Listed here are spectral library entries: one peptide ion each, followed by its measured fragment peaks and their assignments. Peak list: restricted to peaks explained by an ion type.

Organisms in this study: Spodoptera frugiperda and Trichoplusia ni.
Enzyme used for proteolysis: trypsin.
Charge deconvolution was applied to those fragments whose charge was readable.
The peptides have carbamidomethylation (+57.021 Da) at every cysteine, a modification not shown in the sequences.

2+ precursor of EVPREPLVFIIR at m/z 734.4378
120.08 4 F immonium
175.12 3 y1
201.12 2 a2
611.87 3 y10-NH3²⁺
725.44 4 parent-H2O²⁺
725.93 5 parent-NH3²⁺
857.56 4 y7
986.61 3 y8
1067.60 2 b9
1180.68 1 b10
1222.73 3 y10-NH3
1239.76 3 y10
1338.83 7 y11
1467.87 100 parent
P(correct): 0.99

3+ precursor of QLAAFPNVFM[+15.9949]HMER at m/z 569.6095
120.08 18 F immonium
157.13 3 internal LA-CO
175.12 7 y1
185.13 2 internal LA
212.10 17 internal PN
214.16 17 a2
224.14 3 b2-H2O
242.15 3 b2
245.13 2 internal FP
286.64 3 y4²⁺
295.18 2 b3-H2O
296.16 18 b3-NH3
304.16 2 y2
311.17 3 internal PNV
313.19 2 b3
366.21 6 b4-H2O
367.20 8 b4-NH3
433.69 3 y6²⁺
435.20 6 y3
458.24 2 internal FPNV
483.22 3 y7²⁺
513.28 13 b5-H2O
572.26 13 y4
655.30 12 y5-CH4SO
719.30 9 y5
724.38 15 b7-H2O
802.37 20 y6-CH4SO
823.45 6 b8-H2O
866.36 24 y6
901.43 6 y7-CH4SO
965.43 8 y7
1015.48 9 y8-CH4SO
1079.48 14 y8
1112.53 34 y9-CH4SO
1176.53 100 y9
1323.60 14 y10
P(correct): 0.99

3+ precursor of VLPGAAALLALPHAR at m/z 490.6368
175.12 10 y1
185.17 33 a2
213.16 10 b2
226.12 9 internal PGA
240.64 12 y4²⁺
297.15 10 internal PGAA
310.21 4 b3
368.19 16 internal PGAAA
383.21 4 y3
480.27 100 y4
593.35 16 y5
664.39 58 y6
777.47 25 y7
890.56 15 y8
961.60 6 y9
P(correct): 0.99